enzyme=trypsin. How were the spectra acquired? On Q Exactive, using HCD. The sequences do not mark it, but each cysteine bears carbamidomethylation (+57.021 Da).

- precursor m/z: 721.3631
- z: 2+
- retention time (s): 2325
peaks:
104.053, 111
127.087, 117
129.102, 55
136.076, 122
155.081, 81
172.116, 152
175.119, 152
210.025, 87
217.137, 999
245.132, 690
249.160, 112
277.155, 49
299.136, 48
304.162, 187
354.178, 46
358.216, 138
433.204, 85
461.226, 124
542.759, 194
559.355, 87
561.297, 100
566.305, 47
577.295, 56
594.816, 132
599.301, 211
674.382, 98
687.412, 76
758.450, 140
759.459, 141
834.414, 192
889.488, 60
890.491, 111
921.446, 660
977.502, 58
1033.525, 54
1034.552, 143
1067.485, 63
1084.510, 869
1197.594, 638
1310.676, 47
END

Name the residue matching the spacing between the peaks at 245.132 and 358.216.
The gap amounts to 113.084; the matching residue is leucine or isoleucine (L/I) at residue mass 113.084.

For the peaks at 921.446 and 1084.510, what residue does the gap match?
For a gap of 163.064, the match is tyrosine (Y), with residue mass 163.063.

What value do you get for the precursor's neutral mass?
(m/z − 1.00728) × 2 = 1440.712 Da.

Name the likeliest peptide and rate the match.
MIIYSCLKEER
Est. probability: 99%

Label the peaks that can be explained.
y1 = 175.119; y2 = 304.162; y3 = 433.204; y4 = 561.297; y5 = 674.382; y6 = 834.414; y7 = 921.446; y7^2+ = 461.226; y8 = 1084.510; y8^2+ = 542.759; y9 = 1197.594; y9^2+ = 599.301; y10 = 1310.676; b2 = 245.132; b3 = 358.216; y8-NH3 = 1067.485; a2 = 217.137; IY-CO internal = 249.160; IY internal = 277.155; imm M = 104.053; imm Y = 136.076

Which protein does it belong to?
Signal transducer and activator of transcription 1-alpha/beta (STAT1, P42224), residues 103 to 113.

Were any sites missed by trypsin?
1, C-terminal to K8.

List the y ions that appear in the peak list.
y1, y2, y3, y4, y5, y6, y7, y8, y9 and y10.